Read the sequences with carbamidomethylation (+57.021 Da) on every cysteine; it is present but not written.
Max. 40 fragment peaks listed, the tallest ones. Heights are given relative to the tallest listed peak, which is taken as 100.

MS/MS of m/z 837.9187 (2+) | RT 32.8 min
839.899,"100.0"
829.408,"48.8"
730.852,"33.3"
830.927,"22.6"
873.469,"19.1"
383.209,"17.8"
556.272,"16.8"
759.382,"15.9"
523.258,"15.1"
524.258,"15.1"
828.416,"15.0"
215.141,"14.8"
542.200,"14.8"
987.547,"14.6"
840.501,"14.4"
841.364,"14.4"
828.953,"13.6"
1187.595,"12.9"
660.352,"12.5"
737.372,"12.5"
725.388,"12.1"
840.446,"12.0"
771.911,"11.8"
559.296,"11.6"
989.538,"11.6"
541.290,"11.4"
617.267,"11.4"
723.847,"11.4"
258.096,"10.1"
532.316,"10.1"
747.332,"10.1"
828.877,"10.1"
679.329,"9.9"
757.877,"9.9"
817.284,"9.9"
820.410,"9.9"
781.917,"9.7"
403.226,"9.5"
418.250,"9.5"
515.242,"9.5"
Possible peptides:
* LTWSAQDGGVLAEEAK, 90%
Elemental formula: C73H115N19O26
Matched intensity: 26%
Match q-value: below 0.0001
Observed mass: 1673.823 Da
Order not shown by the fragments: L1-T2, W3-S4, Q6-D7, G8-V10, L11-K16
Identified fragments:
829.408: p-NH3^2
730.852: y14^2
873.469: y9
383.209: b3-H2O
215.141: b2
1187.595: y12
660.352: y6
559.296: b5

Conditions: Material from Flavobacterium sp. F52 was analysed. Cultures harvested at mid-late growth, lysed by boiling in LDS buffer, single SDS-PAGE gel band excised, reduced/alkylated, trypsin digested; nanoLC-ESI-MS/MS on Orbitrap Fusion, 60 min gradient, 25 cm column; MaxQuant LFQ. Sample details: strain: DSM2064 (UW101); material: whole cells; medium: minimal A medium with xyloglucan. The digesting enzyme was trypsin. The spectra were recorded on Orbitrap Fusion.